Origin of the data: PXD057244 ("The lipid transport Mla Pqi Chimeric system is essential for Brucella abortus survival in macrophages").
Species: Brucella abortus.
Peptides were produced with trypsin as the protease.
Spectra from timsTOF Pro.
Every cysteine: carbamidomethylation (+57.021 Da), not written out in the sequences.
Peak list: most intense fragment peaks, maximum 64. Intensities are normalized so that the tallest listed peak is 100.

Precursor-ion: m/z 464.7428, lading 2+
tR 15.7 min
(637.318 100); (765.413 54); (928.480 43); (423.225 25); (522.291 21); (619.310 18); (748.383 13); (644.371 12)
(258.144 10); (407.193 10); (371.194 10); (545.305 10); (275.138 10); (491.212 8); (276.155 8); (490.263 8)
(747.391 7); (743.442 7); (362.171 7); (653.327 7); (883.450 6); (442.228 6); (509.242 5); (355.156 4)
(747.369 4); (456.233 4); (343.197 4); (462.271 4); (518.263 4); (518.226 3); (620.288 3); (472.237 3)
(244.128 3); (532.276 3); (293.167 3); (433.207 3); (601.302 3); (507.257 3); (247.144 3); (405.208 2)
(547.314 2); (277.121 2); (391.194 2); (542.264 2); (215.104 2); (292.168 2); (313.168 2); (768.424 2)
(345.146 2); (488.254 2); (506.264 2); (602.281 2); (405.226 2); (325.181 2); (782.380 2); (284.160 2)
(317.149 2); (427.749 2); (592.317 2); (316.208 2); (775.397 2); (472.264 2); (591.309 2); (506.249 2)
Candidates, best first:
- YKDVFEK - 99%
PTMs: none
Chemical formula: C44H65N9O13
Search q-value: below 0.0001
Species: Brucella abortus
Precursor neutral mass: 927.471 Da
Ion assignments: y2 = 276.155, y3 = 423.225, y4 = 522.291, y5 = 637.318, y6 = 765.413, b2 = 292.168, b3 = 407.193, b4 = 506.264, b5 = 653.327, b6 = 782.380, y2-H2O = 258.144, y3-H2O = 405.208, y5-H2O = 619.310, y5-NH3 = 620.288, y6-H2O = 747.391, y6-NH3 = 748.383, b2-NH3 = 275.138, b4-H2O = 488.254, parent-NH3²⁺ = 456.233, parent = 928.480, int(DV) = 215.104, int(KD) = 244.128, int(VF) = 247.144, int(FE) = 277.121, int(KDV) = 343.197, int(DVF) = 362.171, int(KDVF) = 490.263, int(DVFE) = 491.212